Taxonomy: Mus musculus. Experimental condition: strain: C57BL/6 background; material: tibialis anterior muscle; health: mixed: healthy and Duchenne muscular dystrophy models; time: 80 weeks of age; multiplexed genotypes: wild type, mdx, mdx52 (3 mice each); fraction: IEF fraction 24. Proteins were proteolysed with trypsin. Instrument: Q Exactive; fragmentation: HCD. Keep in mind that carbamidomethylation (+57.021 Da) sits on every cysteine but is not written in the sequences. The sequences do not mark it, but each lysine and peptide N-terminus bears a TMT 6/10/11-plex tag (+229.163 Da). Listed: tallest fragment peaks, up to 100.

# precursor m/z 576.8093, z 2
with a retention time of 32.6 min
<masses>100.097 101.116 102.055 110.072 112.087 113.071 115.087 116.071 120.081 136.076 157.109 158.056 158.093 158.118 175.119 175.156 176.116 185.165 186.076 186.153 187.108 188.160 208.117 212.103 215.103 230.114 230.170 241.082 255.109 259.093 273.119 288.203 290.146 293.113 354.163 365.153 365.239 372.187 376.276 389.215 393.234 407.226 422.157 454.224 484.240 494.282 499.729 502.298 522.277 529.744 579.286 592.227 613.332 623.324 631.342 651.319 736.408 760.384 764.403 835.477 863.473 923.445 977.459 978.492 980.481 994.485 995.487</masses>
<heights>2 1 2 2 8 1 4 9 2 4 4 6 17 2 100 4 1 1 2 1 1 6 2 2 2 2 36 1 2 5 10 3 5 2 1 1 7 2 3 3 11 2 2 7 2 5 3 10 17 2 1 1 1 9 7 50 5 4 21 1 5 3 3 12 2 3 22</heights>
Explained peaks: 175.119 is y1 +R; 290.146 is y2 +D; 389.215 is y3 +V; 502.298 is y4 +I; 631.342 is y5 +E; 760.384 is y6 +E; 393.234 is b1 +Y; 522.277 is b2 +E; 651.319 is b3 +E; 764.403 is b4 +I; 863.473 is b5 +V; 978.492 is b6 +D; 157.109 is y1-H2O; 158.093 is y1-NH3; 273.119 is y2-NH3; 372.187 is y3-NH3; 613.332 is y5-H2O; 365.239 is a1; 494.282 is a2; 623.324 is a3; 736.408 is a4; 835.477 is a5; 187.108 is internal VD-CO; 215.103 is internal VD; 241.082 is internal EE-H2O; 259.093 is internal EE; 102.055 is Imm-E; 112.087 is Imm-R-NH3; 136.076 is Imm-Y; 230.170 is intact tag
ID: YEEIVDR
Certainty: probable
Could also be: YEELVDR, outside chance
The sequence fits with Ile and with Leu.
PTMs: only the fixed ones
Monoisotopic mass: 1151.6025 Da
Precursor error: +1.3 ppm
Backbone bonds with an ion: 6 of 6
Measured neutral mass: 1151.604 Da
Order taken from the database: none